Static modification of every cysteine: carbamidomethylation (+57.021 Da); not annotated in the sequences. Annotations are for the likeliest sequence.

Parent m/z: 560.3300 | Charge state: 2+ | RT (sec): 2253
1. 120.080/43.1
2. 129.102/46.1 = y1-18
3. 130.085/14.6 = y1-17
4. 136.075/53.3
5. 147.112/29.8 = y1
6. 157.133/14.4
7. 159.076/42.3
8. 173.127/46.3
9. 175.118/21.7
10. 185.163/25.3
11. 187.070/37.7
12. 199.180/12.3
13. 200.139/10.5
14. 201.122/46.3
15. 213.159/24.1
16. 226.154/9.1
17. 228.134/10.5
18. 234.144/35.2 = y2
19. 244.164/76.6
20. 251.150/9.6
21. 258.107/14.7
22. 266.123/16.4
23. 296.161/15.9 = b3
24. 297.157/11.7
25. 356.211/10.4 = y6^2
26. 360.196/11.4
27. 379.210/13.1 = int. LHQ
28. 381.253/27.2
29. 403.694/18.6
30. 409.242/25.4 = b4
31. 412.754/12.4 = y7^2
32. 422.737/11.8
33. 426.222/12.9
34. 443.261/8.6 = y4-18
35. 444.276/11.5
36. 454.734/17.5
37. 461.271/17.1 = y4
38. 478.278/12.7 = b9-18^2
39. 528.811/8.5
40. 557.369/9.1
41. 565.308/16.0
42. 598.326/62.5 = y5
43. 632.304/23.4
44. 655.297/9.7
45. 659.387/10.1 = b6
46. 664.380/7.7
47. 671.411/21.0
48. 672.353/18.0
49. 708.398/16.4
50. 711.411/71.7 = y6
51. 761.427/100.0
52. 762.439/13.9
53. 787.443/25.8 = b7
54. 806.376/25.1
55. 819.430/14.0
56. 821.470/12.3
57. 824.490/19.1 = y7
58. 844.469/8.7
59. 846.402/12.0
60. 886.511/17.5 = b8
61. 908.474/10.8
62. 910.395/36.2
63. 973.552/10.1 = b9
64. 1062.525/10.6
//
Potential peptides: {"(-17.03)-QALILHQVSK": "almost certain"}
Mods: cyclisation to pyroglutamate on the N-terminus
Chemical formula: C51H86N14O14
Precursor mass error: +0.6 ppm
Matched intensity: 31%
Bond coverage: 7 of 9
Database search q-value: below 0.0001
Protein: WD_REPEATS_REGION domain-containing protein (sec-31, G5EFY6)
Residues: 700-709

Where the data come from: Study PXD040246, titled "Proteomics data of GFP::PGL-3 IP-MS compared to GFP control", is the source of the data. Species: Caenorhabditis elegans. Enzymatic digestion was performed using trypsin. Instrument: Orbitrap Exploris 480, HCD.